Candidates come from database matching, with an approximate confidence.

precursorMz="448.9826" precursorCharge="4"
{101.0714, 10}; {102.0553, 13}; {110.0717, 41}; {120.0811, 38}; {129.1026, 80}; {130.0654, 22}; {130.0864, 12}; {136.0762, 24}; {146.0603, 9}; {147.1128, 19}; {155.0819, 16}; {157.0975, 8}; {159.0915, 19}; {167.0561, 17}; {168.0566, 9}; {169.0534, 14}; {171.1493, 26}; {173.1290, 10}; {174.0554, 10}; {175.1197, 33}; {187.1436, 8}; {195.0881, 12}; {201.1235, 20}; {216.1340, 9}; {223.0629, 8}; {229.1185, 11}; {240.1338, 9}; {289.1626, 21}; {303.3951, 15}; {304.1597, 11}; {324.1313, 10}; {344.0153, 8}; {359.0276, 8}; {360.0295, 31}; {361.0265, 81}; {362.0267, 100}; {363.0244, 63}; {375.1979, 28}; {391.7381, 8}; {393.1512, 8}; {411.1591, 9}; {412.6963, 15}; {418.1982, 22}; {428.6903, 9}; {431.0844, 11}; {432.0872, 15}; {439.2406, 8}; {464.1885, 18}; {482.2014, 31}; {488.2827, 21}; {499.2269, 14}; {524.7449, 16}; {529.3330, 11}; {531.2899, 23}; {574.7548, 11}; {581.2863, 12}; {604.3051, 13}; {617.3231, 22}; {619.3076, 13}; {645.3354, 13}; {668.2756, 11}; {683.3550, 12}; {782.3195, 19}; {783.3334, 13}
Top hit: QAVEKFEESKELAER
Posterior probability: 99%
Mods: none; Formula: C77H125N21O28; Calculated mass: 1791.9003 Da; Mass error: +0.6 ppm; Intensity explained: 17%; Backbone bonds with an ion: 8 of 14; Protein: Endophilin-A3 (SH3GL3, Q99963); Location: 185-199; Measured neutral mass: 1791.901 Da; Residues whose order the peaks leave open: Q1-E4, F6-S9
Fragment matches:
a1 101.0714
imm E 102.0553
imm F 120.0811
y1 175.1197
y2 304.1597
y3 375.1979
y4 488.2827
b9^2+ 524.7449
y5 617.3231
y10^2+ 619.3076
y11^2+ 683.3550

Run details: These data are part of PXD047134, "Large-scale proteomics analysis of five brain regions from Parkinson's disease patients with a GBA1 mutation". The sample was taken from Homo sapiens. Sample details: material: brain tissue; clinical group: idiopathic Parkinson's disease. Protein cleavage by trypsin. Fragment spectra were generated by HCD and measured on Q Exactive HF.